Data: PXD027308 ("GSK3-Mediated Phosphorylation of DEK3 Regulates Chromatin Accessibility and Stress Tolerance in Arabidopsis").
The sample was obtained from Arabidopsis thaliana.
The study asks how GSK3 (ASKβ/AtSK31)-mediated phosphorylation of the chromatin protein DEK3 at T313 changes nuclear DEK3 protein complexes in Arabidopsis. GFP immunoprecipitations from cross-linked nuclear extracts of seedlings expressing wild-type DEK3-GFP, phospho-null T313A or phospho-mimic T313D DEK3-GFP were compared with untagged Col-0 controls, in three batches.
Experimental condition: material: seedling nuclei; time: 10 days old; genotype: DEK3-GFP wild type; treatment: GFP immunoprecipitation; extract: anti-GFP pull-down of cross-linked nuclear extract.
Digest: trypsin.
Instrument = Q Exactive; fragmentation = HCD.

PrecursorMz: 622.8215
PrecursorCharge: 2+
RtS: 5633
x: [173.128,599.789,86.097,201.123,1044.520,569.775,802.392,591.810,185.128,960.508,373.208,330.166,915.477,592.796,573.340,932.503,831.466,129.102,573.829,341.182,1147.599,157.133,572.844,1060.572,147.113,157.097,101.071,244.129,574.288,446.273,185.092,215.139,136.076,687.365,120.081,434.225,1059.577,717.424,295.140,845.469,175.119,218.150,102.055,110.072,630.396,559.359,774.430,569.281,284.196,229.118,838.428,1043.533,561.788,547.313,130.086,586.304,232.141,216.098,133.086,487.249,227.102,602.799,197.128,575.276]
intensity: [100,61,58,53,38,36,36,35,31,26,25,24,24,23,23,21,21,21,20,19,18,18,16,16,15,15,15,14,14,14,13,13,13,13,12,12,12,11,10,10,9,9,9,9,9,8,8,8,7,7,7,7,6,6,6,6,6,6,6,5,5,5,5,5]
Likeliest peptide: SIEIDISNPEK (0.99)
Modifications: none; Elemental formula: C53H89N13O21; Mass error: -0.9 ppm; Explained intensity: 39%; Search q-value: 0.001; Taxon: Arabidopsis thaliana
Ions assigned: immonium L/I (86.10), immonium E (102.06), y1-H2O (129.10), y1-NH3 (130.09), y1 (147.11), a2 (173.13), b2 (201.12), b3 (330.17), y3 (373.21), y4 (487.25), y5 (574.29), y6 (687.37), y7 (802.39), y8 (915.48), y9 (1044.52)